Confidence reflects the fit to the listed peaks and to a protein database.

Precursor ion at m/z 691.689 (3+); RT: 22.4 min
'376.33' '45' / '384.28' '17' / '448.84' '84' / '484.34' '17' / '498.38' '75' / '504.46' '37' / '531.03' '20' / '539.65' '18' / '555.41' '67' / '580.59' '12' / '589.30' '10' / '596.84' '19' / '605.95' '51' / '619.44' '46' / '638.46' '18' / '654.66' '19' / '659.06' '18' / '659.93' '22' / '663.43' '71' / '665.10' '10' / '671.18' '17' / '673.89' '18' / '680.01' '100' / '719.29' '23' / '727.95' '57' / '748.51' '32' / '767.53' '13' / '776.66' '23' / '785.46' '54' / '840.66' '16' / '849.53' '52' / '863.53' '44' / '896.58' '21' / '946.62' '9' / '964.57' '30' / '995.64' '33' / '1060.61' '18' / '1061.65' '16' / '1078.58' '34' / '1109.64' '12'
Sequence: [TMT6plex]-AHTVEEVNTDEDQK[TMT6plex]
ID confidence: confident, 99%
Lower-ranked matches: n/a
Molecular formula: C81[13C]8H143N21[15N]2O33 | Calculated monoisotopic mass: 2072.0428 Da | Bonds covered: 10 of 13 | Taxon: Homo sapiens | Observed mass: 2072.045 Da | Order not shown by the fragments: A1-V4
Labelled peaks: y1 = 376.33, b5^2 = 384.28, b6^2 = 448.84, b7^2 = 498.38, y2 = 504.46, y7-18^2 = 531.03, y7^2 = 539.65, b8^2 = 555.41, y8-18^2 = 580.59, y8^2 = 589.30, b9^2 = 605.95, y3 = 619.44, b4 = 638.46, b10^2 = 663.43, b11^2 = 727.95, y4 = 748.51, b5 = 767.53, b12-18^2 = 776.66, b12^2 = 785.46, b13-18^2 = 840.66, b13^2 = 849.53, y5 = 863.53, b6 = 896.58, y6-18 = 946.62, y6 = 964.57, b7 = 995.64, y7-18 = 1060.61, y7 = 1078.58, b8 = 1109.64

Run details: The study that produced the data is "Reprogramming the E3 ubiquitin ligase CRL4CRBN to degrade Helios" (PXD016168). Sample organism: Homo sapiens. The sample: run type: fraction series; strain: Jurkat; material: cells; health: T-cell acute lymphoblastic leukemia cell line; time: 4 hours; tmt channels: vehicle (DMSO) x3, ALV1 1 µM, ALV2 1 µM; fraction: 21. The proteins underwent trypsin digestion. Mass spectrometer: Orbitrap Fusion Lumos. Fragmentation method: CID. Expect fragment mass errors of up to 0.5 m/z.